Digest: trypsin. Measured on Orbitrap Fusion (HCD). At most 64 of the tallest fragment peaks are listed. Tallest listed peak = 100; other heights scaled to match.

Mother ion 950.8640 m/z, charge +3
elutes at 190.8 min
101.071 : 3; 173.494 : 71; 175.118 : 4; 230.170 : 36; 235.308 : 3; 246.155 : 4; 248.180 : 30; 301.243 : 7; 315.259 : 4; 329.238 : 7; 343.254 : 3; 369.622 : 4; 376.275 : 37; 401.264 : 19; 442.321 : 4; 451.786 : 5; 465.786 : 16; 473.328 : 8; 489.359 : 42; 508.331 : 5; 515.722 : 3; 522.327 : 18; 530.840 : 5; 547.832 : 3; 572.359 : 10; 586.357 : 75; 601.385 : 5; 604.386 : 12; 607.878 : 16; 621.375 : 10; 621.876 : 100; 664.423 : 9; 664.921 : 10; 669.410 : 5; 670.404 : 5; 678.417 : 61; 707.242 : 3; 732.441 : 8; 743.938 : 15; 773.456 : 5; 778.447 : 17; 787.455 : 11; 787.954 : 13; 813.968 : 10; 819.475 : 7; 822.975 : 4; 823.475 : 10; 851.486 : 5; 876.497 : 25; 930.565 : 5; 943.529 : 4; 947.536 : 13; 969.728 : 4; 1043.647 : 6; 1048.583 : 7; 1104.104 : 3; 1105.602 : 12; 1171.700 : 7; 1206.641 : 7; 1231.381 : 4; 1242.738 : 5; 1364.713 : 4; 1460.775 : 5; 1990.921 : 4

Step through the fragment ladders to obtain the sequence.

The precursor is at m/z 950.8640, its charge is 3+, and its neutral mass is 2849.570 Da.

The y series is read from the C-terminus and starts from water plus a proton (19.018):
y1 376.275: +357.257 = K(+229.16)
y2 489.359: +113.084 = L/I
y3 604.386: +115.027 = D
y4 732.441: +128.055 = Q
y5 819.475: +87.034 = S
y6 876.497: +57.022 = G
y7 947.536: +71.039 = A
y8 1048.583: +101.047 = T
y9 1105.602: +57.019 = G
y10 1206.641: +101.039 = T
y12 1364.713: +158.072 = a gap, perhaps A + S, or G + T
The gap from the last y ion to the whole peptide (MH+) is 1485.86, which corresponds to an open gap

b series, read from the N-terminus, starting from a proton (1.007):
b1 329.238: +328.231 = V with the terminal +229.16
b? 930.565: +601.327 = an open gap
b? 1043.647: +113.082 = L/I
b? 1171.700: +128.053 = Q
b? 1242.738: +71.038 = A

Across the two ladders, b 1242.738 to the complement of y 1364.713: 244.13 = a gap, perhaps F + P, or L/I + M

These steps get as far as (+229.16)-V{601.327}LQA{244.13}{158.072}TGTAGSQDLK(+229.16), leaving the gaps open. L is written for L/I.

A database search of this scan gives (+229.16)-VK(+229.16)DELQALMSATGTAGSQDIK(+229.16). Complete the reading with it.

601.327 = K(+229.16)DE (calculated 601.327)
244.13 = LM (calculated 244.125)
158.072 = SA (calculated 158.069)
The peptide's calculated mass is 2849.578 Da.

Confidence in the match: high
Matched peaks:
y1 +K(+229.16): 376.275
y2 +I: 489.359
y3 +D: 604.386
y4 +Q: 732.441
y5 +S: 819.475
y6 +G: 876.497
y7 +A: 947.536
y8 +T: 1048.583
y9 +G: 1105.602
y10 +T: 1206.641
y12 +SA: 1364.713
b1 +(+229.16)-V: 329.238
b3^2 +K(+229.16)D: 401.264
b4 +E: 930.565
b4^2: 465.786
b5 +L: 1043.647
b5^2: 522.327
b6 +Q: 1171.700
b6^2: 586.357
b7 +A: 1242.738
b7^2: 621.876
b8^2 +L: 678.417
b9^2 +M: 743.938
b10^2 +S: 787.455
b11^2 +A: 822.975
b8-H2O^2: 669.410
b10-H2O^2: 778.447
b11-H2O^2: 813.968
b14-H2O^2: 943.529
a1: 301.243
imm(Q): 101.071
whole tag: 230.170
b10^2 isotope: 787.954